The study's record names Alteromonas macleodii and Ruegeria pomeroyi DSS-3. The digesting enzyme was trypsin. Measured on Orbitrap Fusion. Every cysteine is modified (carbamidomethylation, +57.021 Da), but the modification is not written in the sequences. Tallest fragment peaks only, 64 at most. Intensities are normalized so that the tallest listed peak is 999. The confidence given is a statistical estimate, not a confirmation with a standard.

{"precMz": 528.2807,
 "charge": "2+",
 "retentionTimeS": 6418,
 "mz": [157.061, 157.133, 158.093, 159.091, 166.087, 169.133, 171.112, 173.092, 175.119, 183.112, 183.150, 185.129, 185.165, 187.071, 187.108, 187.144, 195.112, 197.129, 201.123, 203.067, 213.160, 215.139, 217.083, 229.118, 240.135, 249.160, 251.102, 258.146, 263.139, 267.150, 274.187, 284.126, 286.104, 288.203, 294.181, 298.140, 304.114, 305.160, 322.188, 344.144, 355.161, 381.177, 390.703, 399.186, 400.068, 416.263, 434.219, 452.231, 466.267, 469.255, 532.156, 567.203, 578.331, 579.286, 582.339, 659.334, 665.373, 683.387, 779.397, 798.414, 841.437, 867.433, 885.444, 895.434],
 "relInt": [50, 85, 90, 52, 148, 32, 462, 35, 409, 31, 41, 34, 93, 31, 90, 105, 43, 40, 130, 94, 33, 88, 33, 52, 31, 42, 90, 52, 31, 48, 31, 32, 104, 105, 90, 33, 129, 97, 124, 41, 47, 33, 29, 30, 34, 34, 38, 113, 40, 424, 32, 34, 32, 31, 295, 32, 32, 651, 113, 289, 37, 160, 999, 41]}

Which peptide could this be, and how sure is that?
GLSDTLFFR (99%)

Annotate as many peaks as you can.
y1 175.119, y2 322.188, y3 469.255, y4 582.339, y5 683.387, y6 798.414, y7 885.444, b2 171.112, b3 258.146, y1-NH3 158.093, y2-NH3 305.160, y3-NH3 452.231, y5-H2O 665.373, y6-H2O^2 390.703, y7-H2O 867.433, y7-H2O^2 434.219, b3-H2O 240.135, b4-H2O 355.161, int LS-H2O 183.112, int TL-CO 187.144, int TL-H2O 197.129, int LS 201.123, int SD 203.067, int TL 215.139, int DT 217.083, int SDT-H2O 286.104, int SDT 304.114

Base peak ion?
m/z 885.444 is y7: the last 7 residues (SDTLFFR), charge 1+.